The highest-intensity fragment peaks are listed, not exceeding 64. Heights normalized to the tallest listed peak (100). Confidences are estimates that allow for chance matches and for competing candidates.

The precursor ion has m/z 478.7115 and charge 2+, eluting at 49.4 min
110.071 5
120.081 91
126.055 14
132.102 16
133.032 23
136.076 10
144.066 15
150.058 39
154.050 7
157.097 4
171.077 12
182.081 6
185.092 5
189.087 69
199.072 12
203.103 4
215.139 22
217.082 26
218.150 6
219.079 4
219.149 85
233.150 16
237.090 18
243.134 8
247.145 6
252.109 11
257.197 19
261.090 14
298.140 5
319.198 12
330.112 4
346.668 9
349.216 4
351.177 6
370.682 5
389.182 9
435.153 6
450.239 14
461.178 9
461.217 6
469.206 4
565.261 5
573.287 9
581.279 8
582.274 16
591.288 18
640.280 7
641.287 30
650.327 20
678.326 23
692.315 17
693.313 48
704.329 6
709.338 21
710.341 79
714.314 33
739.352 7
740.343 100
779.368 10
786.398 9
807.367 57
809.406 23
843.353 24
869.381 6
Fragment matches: {"y1": 150.058, "y6": 740.343, "y7": 869.381, "b2": 217.082, "b6": 678.326, "b7": 807.367, "y2-H2O": 261.090, "b2-H2O": 199.072, "a2": 189.087, "a6": 650.327, "a7": 779.368, "immonium F": 120.081}
Leading candidate: SEGRTFEM, high, 98%
Precursor error: +1.6 ppm
Matched intensity: 38%
From protein: Filamin-B (FLNB, O75369)
Taxon: Homo sapiens
Order not fixed by the main ion series: G3-F6
Likely interfering peptide: FVQMMTAK [z=2] - y2 218.150, b2 247.145, y3 319.198, y4 450.239, y5 581.279, y6 709.338

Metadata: The biological material was derived from Homo sapiens. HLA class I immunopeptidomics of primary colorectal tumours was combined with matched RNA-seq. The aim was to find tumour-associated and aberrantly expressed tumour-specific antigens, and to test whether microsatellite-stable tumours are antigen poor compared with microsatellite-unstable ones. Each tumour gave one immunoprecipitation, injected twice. Sample conditions: material: primary tumor tissue (large intestine); clinical group: colorectal adenocarcinoma; extract: HLA class I peptides (W6/32 immunoprecipitation). Keep in mind that nobody digested this sample with a protease before measuring it. These spectra were measured on Orbitrap Ascend.